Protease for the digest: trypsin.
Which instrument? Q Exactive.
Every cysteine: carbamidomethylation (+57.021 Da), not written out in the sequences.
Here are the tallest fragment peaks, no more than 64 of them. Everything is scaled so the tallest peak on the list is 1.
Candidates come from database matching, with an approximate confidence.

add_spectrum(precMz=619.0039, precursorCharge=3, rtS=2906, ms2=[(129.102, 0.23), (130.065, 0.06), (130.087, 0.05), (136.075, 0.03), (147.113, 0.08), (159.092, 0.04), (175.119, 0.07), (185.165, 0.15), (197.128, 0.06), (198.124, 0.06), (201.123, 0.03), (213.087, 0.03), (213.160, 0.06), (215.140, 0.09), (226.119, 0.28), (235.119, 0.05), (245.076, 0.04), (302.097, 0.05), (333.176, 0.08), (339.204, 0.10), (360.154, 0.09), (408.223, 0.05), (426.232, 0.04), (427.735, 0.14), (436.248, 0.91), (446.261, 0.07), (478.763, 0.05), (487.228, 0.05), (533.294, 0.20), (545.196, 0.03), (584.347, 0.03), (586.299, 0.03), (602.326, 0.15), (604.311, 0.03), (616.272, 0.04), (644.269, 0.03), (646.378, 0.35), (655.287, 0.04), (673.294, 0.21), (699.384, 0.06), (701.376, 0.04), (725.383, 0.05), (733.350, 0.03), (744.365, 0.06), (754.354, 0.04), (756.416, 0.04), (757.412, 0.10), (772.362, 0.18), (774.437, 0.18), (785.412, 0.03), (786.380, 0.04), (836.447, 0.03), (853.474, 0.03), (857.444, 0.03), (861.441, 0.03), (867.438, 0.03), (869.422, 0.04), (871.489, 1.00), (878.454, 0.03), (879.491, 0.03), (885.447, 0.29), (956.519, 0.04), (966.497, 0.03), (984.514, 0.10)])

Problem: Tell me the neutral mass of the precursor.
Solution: In daltons, 1853.990, from (m/z − 1.00728) × 3.

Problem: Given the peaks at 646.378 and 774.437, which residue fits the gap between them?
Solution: Observed 128.059, residue mass 128.059, matched to glutamine (Q).

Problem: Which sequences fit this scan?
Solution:
* VIKGWDEGVPQLSLGEK, 99%

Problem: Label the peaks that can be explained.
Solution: 129.10: y1-18 | 130.09: y1-17 | 147.11: y1 | 159.09: imm W | 185.17: a2 | 197.13: internal-VP | 198.12: internal-PQ-28 | 201.12: internal-LS | 213.16: b2 | 226.12: internal-PQ | 245.08: internal-DE | 302.10: internal-DEG | 333.18: y3 | 339.20: internal-PQL | 426.23: internal-PQLS | 427.74: y8-17(2+) | 436.25: y8(2+) | 446.26: y4 | 487.23: internal-KGWD | 533.29: y5 | 646.38: y6 | 699.38: b6 | 757.41: y7-17 | 774.44: y7 | 853.47: y8-18 | 867.44: b8-18 | 871.49: y8 | 885.45: b8 | 956.52: a9 | 966.50: b9-18 | 984.51: b9

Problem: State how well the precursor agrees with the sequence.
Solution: The m/z should be 619.0035 in theory, so the error is +0.6 ppm.

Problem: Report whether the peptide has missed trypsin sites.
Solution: 1 in total, after K3.

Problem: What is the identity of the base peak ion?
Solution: Peak at m/z 871.489, assigned y8: the last 8 residues (PQLSLGEK), charge 1+.

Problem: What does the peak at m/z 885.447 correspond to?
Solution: m/z 885.447 is identified as b8, representing the first 8 residues (VIKGWDEG), charge 1+.